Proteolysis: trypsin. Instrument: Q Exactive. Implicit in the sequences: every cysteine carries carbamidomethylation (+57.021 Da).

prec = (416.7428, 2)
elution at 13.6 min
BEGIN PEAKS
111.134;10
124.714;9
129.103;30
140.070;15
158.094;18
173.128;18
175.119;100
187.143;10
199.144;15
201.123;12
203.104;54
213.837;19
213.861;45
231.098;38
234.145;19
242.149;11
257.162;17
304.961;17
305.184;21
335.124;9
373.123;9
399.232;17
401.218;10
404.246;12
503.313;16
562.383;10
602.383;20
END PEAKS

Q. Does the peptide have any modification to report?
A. Modifications to report: none.

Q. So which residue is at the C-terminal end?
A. The residue is lysine (K).

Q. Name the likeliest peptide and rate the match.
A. TEVVVASK
ID confidence: high, 99%

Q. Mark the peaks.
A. y1-H2O = 129.103, a2 = 203.104, b2 = 231.098, y2 = 234.145, y3 = 305.184, y4 = 404.246, y5 = 503.313, y6 = 602.383

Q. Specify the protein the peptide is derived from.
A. Uncharacterized oxidoreductase Rv2298 (Rv2298, P9WQA7), residues 77 to 84.

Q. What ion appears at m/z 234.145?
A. Ion: y2. m/z: 234.145. Corresponds to the last 2 residues (SK), charge 1+.

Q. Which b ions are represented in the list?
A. b2.

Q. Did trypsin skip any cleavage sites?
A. No.